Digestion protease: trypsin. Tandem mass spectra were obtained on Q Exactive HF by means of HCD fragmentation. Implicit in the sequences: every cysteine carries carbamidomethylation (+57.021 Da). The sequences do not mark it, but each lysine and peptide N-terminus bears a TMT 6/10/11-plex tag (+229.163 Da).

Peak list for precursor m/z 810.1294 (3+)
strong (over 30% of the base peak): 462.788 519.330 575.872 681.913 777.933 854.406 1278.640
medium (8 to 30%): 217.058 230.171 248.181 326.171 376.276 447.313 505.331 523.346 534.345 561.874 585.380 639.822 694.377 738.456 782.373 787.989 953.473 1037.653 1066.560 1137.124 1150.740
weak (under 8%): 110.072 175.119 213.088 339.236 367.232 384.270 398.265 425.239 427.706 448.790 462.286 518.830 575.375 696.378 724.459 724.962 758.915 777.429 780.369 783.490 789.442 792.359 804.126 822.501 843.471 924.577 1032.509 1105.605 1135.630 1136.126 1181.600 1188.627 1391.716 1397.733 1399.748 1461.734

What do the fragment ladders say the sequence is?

For precursor m/z 810.1294 and charge 3+: neutral mass 2427.366 Da.

y ions read from the C-terminal end; the starting point is water plus a proton (19.018):
y1 376.276: +357.258 = K(+229.16)
y2 447.313: +71.037 = A
y3 534.345: +87.032 = S
y4 694.377: +160.032 = C(+57.02)
y5 854.406: +160.029 = C(+57.02)
y6 953.473: +99.067 = V
y7 1066.560: +113.087 = L/I
y9 1278.640: +212.080 = a gap that fits D + P (order open)
y10 1391.716: +113.076 = L/I
From the last y ion up to MH+: 1036.66 = a gap, not read here

With a proton (1.007) as the starting point, the b ladder from the N-terminus reads:
b ion 924.577: +923.570 = a gap, not read here
b ion 1037.653: +113.076 = L/I
b ion 1150.740: +113.087 = L/I

Putting the steps together: <gap 923.570>LL<gap 212.080>LVCCSAK. This is not a full sequence. Read L as L or I.

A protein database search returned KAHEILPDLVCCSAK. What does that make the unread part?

The gap of 923.570 is [+229.1629]-K[+229.1629]AHE, calculated 923.559.
The gap of 212.080 is PD, calculated 212.080.
Whole peptide: calculated 2427.359 Da, measured 2427.366.

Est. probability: 0.99
Fragment annotation: y1 at 376.276, y2 at 447.313, y3 at 534.345, y4 at 694.377, y5 at 854.406, y5²⁺ at 427.706, y6 at 953.473, y7 at 1066.560, y9 at 1278.640, y9²⁺ at 639.822, y10 at 1391.716, b3²⁺ at 398.265, b4 at 924.577, b4²⁺ at 462.788, b5 at 1037.653, b5²⁺ at 519.330, b6 at 1150.740, b6²⁺ at 575.872, b8²⁺ at 681.913, b9²⁺ at 738.456, b10²⁺ at 787.989, precursor-H2O³⁺ at 804.126, PD internal at 213.088, LPD internal at 326.171, PDLV internal at 425.239, imm(H) at 110.072, whole tag at 230.171